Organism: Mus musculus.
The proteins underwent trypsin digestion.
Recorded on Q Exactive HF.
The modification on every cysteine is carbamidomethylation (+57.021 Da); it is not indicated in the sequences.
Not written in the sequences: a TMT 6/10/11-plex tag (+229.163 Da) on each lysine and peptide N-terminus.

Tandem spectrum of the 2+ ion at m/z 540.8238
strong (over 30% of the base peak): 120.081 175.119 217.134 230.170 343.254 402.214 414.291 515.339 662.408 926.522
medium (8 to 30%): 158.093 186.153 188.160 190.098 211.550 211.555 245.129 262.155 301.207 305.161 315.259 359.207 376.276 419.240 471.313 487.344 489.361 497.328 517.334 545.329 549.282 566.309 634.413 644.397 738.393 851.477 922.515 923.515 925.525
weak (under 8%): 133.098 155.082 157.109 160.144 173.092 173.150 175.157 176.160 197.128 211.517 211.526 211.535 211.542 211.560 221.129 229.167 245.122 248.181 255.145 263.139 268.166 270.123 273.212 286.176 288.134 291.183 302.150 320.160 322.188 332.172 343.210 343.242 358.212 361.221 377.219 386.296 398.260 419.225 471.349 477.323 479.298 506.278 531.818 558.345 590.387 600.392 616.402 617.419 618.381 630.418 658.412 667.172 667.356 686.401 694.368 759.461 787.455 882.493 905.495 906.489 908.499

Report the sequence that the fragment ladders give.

Precursor m/z 540.8238 at 2+ works out to 1079.633 Da neutral mass.

y ions read from the C-terminal end; the starting point is water plus a proton (19.018):
y1 175.119: +156.101 = R
y2 322.188: +147.069 = F
y3 419.240: +97.052 = P
y4 566.309: +147.069 = F
y5 667.356: +101.047 = T
y6 738.393: +71.037 = A
Last y ion to whole peptide (MH+): 342.25 = L/I with the terminal +229.16

With a proton (1.007) as the starting point, the b ladder from the N-terminus reads:
b1 343.254: +342.247 = L/I with the terminal +229.16
b2 414.291: +71.037 = A
b3 515.339: +101.048 = T
b4 662.408: +147.069 = F
b5 759.461: +97.053 = P
Spacing between the final b ion and MH+ minus water: 303.17 = a gap consistent with F + R

The matched sequence, LATFPFR, has a theoretical mass of 1079.633 Da. Note that the steps do not separate L from I.

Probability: 99%
Fragment ions:
m/z 120.08: immonium F
m/z 155.08: internal AT-H2O
m/z 157.11: y1-H2O
m/z 158.09: y1-NH3
m/z 173.09: internal AT
m/z 175.12: y1
m/z 217.13: internal FP-CO
m/z 230.17: intact tag
m/z 245.13: internal FP
m/z 302.15: internal ATF-H2O
m/z 305.16: y2-NH3
m/z 315.26: a1
m/z 320.16: internal ATF
m/z 322.19: y2
m/z 343.25: b1
m/z 386.30: a2
m/z 402.21: y3-NH3
m/z 414.29: b2
m/z 419.24: y3
m/z 487.34: a3
m/z 497.33: b3-H2O
m/z 515.34: b3
m/z 531.82: parent-H2O 2+
m/z 549.28: y4-NH3
m/z 566.31: y4
m/z 634.41: a4
m/z 644.40: b4-H2O
m/z 662.41: b4
m/z 667.36: y5
m/z 738.39: y6
m/z 759.46: b5